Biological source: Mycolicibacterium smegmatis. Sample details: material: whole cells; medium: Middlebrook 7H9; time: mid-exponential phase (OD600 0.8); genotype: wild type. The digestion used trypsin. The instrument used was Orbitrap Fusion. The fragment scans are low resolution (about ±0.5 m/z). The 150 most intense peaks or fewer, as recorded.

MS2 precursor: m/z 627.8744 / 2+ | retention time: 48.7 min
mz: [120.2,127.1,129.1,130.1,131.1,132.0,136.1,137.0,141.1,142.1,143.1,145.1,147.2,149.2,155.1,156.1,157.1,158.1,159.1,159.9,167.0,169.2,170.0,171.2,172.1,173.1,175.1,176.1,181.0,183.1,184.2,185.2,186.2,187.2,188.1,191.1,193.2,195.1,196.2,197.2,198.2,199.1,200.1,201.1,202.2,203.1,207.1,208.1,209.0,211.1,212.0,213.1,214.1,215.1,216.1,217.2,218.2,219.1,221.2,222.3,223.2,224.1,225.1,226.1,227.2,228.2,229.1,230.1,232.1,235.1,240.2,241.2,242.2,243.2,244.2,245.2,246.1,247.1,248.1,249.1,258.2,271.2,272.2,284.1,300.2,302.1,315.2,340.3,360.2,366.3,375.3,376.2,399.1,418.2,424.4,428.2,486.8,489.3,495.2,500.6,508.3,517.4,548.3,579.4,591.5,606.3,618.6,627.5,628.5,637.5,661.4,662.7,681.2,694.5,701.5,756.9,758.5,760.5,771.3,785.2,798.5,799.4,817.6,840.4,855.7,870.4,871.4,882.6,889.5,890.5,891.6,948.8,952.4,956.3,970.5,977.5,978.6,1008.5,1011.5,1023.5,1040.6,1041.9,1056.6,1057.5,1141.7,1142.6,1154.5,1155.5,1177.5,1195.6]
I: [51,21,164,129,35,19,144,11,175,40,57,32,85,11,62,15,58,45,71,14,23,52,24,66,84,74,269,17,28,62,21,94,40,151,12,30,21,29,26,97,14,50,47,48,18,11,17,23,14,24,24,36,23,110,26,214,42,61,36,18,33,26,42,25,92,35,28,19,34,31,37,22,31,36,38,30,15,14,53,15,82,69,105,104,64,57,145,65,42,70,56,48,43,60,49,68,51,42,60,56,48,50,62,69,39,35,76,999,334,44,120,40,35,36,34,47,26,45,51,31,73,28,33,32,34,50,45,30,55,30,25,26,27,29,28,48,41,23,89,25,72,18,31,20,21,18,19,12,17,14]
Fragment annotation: 147.2 (y1 +K) | 248.1 (y2 +T) | 418.2 (y4 +AV) | 517.4 (y5 +V) | 701.5 (y7 +LA) | 798.5 (y8 +P) | 855.7 (y9 +G) | 1040.6 (y11 +AN) | 1141.7 (y12 +T) | 215.1 (b2 +IT) | 129.1 (y1-H2O) | 197.2 (b2-H2O) | 187.2 (a2) | 258.2 (a3) | 799.4 (y8 isotope) | 1142.6 (y12 isotope)
Proposed sequence: ITANGPLAVAVTK
Confidence: 0.99
PTMs: none; Molecular formula: C56H99N15O17; Monoisotopic mass: 1253.7343 Da; Precursor mass error: -0.1 ppm; Explained intensity: 13%; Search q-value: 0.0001; Source protein: Carnitinyl-CoA dehydratase (MSMEG_2227, A0QUJ1); Organism: Mycolicibacterium smegmatis; Measured neutral mass: 1253.734 Da